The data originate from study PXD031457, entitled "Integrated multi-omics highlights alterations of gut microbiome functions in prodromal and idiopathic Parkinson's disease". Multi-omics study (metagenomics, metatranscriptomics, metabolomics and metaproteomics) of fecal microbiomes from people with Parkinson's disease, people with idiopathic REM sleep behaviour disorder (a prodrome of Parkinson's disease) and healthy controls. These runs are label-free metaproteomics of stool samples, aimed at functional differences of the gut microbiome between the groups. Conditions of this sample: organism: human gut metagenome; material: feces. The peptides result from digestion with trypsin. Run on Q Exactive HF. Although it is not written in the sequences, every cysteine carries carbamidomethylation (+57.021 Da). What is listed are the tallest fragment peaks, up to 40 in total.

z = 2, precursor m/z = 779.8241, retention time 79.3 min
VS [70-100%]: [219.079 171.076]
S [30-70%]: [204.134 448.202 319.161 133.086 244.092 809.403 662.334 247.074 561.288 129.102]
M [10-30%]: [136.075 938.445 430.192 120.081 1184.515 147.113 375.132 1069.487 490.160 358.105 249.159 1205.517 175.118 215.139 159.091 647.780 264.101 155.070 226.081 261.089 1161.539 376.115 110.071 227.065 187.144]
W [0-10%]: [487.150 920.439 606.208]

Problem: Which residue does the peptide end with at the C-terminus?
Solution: It is lysine (K).

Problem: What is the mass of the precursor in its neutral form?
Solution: 1557.634 Da [(m/z − 1.00728) × 2].

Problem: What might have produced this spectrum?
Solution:
* DMQDMEFTVQ[+0.9840]EGK | 95%

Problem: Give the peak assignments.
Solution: 219.079 -> a2+, 204.134 -> y2+, 244.092 -> QD internal, 809.403 -> y7+, 662.334 -> y6+, 247.074 -> b2+, 561.288 -> y5+, 129.102 -> y1-H2O+, 938.445 -> y8+, 120.081 -> F immonium, 1184.515 -> y10+, 147.113 -> y1+, 375.132 -> b3+, 1069.487 -> y9+, 490.160 -> b4+, 358.105 -> b3-NH3+, 647.780 -> y11-H2O++, 261.089 -> ME internal, 376.115 -> DME internal, 920.439 -> y8-H2O+

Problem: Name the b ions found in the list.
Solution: b2, b3 and b4.